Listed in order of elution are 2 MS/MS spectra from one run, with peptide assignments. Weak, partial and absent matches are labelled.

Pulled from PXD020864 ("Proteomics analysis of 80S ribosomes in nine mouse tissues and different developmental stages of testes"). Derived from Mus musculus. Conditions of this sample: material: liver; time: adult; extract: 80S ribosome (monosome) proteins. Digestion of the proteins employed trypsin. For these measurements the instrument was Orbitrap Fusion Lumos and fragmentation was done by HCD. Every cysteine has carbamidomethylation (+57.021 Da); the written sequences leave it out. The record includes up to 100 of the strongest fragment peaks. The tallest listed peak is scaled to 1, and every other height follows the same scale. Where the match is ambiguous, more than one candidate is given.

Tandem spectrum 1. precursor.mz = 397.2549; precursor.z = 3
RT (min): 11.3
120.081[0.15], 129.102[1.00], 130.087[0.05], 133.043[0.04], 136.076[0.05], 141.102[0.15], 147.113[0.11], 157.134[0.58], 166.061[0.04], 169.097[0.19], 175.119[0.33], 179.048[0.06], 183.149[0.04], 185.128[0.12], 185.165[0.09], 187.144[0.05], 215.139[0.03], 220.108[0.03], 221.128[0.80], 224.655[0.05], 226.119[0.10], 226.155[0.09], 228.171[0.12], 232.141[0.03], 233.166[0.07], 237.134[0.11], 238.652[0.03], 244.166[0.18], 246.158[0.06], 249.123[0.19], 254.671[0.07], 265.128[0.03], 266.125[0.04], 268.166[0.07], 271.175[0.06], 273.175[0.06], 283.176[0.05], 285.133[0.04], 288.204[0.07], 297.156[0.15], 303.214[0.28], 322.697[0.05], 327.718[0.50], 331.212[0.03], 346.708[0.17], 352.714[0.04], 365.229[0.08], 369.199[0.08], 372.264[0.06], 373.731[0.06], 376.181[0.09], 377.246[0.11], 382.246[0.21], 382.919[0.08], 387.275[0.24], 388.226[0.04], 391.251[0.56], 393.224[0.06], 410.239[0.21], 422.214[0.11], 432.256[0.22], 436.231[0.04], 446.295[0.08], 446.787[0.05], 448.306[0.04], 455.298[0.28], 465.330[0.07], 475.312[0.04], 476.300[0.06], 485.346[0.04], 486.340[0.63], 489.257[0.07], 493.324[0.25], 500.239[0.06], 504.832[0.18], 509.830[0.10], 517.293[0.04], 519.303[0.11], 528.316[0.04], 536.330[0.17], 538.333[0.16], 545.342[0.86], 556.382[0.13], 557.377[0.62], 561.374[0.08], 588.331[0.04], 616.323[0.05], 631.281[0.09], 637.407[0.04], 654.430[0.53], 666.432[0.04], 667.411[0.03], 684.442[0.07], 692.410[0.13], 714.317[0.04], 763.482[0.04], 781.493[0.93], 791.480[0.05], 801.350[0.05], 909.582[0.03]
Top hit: K(+43.01)KVHPAVVIR (50%) or KK(+43.01)VHPAVVIR (30%) or (+43.01)-KKVHPAVVIR (10%)
Source protein: Large ribosomal subunit protein uL14 (Rpl23, P62830)
Protein positions: 74-83
Species: Mus musculus
Annotation (first sequence): 486.340 is y4 | 557.377 is y5 | 391.251 is precursor-H2O+++ | 654.430 is y6 | 327.718 is y6++ | 175.119 is y1 | 387.275 is y3 | 382.246 is b3-NH3 | 536.330 is b4 | 519.303 is b4-NH3 | 509.830 is y9++ | 365.229 is KVH internal | 268.166 is PAV internal | 288.204 is y2 | 271.175 is y2-NH3 | 283.176 is b2-NH3 | 352.714 is b6++ | 637.407 is y6-NH3

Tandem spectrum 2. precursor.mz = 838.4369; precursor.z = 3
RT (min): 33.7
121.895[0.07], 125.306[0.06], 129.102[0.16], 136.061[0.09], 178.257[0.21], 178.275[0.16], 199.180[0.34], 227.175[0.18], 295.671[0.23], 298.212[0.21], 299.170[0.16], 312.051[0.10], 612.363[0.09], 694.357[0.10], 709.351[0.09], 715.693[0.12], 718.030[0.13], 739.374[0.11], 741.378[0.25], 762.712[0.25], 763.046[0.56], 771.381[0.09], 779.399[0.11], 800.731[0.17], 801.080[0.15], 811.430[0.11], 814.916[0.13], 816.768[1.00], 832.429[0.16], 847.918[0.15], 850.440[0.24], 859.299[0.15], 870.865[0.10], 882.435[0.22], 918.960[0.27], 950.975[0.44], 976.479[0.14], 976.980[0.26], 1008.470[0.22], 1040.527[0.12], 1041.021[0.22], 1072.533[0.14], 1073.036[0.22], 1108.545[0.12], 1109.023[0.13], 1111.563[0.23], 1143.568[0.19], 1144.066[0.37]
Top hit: IIAAKDHASIQM(+15.99)NVAEVDRTTGR as its M+1 isotope (90%)
Elemental formula: C104H178N34O36S
Order taken from the database: A8-D18, R19-R23
Annotation: 816.768 is precursor-CH4SO+++ | 763.046 is y21+++ isotope | 950.975 is y17++ | 1144.066 is y21++ isotope | 199.180 is a2 | 976.980 is y18-CH4SO++ isotope | 762.712 is y21+++ | 850.440 is y16-CH4SO++ | 295.671 is y5++ | 1111.563 is y21-CH4SO++ | 882.435 is y16++ | 1073.036 is y19++ isotope | 1008.470 is y18++ | 1041.021 is y19-CH4SO++ isotope | 298.212 is b3 | 1143.568 is y21++ | 227.175 is b2 | 832.429 is precursor-NH3+++ | 976.479 is y18-CH4SO++ | 1072.533 is y19++ | 1040.527 is y19-CH4SO++ | 612.363 is b6